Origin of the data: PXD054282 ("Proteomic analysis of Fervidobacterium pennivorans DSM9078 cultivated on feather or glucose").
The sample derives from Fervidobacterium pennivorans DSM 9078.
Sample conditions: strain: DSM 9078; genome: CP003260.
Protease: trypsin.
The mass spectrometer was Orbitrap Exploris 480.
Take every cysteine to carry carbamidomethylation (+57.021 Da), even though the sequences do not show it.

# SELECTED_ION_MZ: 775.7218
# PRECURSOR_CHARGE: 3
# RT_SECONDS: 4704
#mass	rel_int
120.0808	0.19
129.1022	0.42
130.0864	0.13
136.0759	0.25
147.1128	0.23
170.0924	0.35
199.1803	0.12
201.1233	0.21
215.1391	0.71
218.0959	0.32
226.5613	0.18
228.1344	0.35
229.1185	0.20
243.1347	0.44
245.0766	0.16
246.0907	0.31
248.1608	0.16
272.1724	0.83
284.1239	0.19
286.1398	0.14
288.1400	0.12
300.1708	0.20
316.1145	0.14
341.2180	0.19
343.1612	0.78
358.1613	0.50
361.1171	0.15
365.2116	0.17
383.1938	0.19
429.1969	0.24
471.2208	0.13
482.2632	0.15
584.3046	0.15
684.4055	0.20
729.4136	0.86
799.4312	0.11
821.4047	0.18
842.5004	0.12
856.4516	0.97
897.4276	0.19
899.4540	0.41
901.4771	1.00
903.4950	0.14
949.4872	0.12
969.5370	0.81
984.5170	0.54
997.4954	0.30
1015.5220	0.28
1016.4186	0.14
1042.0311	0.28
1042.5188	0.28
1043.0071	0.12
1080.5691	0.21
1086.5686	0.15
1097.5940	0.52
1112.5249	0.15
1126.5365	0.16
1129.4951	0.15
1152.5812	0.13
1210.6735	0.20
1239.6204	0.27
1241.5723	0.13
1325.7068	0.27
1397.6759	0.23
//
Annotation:
  147.1128 y1 +K
  901.4771 y8
  1152.5812 y10 +HN
  1239.6204 y11 +S
  1397.6759 y13 +SA
  821.4047 y15++ +MI
  899.4540 y17++ +GV
  984.5170 y19++ +AV
  1042.0311 y20++ +D
  243.1347 b2 +LE
  358.1613 b3 +D
  429.1969 b4 +A
  1015.5220 b10
  1086.5686 b11 +A
  129.1022 y1-H2O
  130.0864 y1-NH3
  997.4954 b10-H2O
  215.1391 a2
  228.1344 AVG internal
  286.1398 DAV internal
  288.1400 GVM internal
  316.1145 EDA internal
  343.1612 DAVG internal
  120.0808 immonium F
Proposed peptides:
1) LEDAVGVMISASHNPPEFNGLK (secure)
Mods: none; Elemental formula: C102H161N27O33S; Theoretical neutral mass: 2324.1471 Da; Protein: Phosphoglucosamine mutase (glmM, H9UDB5); Protein positions: 82-103; Observed mass: 2324.144 Da
Likely co-fragmented peptide: NMDPSDRAELLDELPADVVTK, 3+, precursor 776.72. Ions: b2 246.0907, y2 248.1608, b3 361.1171, y7 729.4136, y8 842.5004, b9 1016.4186, b10 1129.4951